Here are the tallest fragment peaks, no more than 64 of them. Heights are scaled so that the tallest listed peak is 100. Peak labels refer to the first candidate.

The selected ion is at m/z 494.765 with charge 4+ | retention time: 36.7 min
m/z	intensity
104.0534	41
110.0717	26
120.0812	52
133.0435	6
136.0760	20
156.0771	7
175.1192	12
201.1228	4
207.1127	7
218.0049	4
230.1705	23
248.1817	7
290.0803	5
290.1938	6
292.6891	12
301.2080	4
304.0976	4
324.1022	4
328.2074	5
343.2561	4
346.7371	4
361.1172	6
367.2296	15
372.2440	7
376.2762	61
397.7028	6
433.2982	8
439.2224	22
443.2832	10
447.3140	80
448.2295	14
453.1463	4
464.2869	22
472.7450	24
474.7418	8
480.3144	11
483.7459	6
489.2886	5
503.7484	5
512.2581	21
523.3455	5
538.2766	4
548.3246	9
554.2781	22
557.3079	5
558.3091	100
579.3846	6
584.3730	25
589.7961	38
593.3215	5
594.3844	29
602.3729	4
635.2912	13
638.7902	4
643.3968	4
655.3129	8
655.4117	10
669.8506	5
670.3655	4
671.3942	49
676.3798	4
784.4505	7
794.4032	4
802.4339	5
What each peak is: 376.2762 = y1 +K(tmt), 447.3140 = y2 +A, 594.3844 = y3 +F, 367.2296 = b1 +(tmt)-H, 464.2869 = b2 +P, 593.3215 = b3 +E, 794.4032 = b5 +SN, 397.7028 = b5^2, 448.2295 = b6^2 +T, 483.7459 = b7^2 +A, 512.2581 = b8^2 +G, 635.2912 = b10^2 +MD, 439.2224 = b6-H2O^2, 474.7418 = b7-H2O^2, 503.7484 = b8-NH3^2, 304.0976 = internal GMD, 104.0534 = immonium M, 110.0717 = immonium H, 120.0812 = immonium F, 230.1705 = intact tag
Putative IDs:
- (tmt)-HPESNTAGMDIFAK(tmt) - 0.99
Modifications: a TMT 6/10/11-plex tag on the N-terminus and a TMT 6/10/11-plex tag on K14
Bond coverage: 11 of 13
Observed mass: 1975.031 Da
Residues whose order the peaks leave open: S4-N5, M9-D10
Likely co-fragmented peptide: (tmt)-AAADLMAYC(cam)EAHAK(tmt) (4+, m/z 495.76): 372.2440 = b2, 443.2832 = b3, 558.3091 = b4, 584.3730 = y3, 655.4117 = y4, 671.3942 = b5, 784.4505 = y5, 802.4339 = b6

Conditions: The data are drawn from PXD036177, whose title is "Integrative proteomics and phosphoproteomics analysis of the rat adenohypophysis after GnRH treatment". Sample origin: Rattus norvegicus. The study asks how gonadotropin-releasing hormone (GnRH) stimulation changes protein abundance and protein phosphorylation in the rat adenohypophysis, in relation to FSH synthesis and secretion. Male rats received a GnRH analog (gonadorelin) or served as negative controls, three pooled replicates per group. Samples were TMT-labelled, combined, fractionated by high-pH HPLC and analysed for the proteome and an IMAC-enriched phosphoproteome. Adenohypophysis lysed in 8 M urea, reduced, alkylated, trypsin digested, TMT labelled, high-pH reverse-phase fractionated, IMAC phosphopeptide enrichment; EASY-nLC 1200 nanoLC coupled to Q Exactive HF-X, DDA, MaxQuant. The sample: material: adenohypophysis; multiplexed conditions: negative control and GnRH (gonadorelin) treated. Proteins were subjected to digestion with trypsin. Fragment ions were generated by HCD.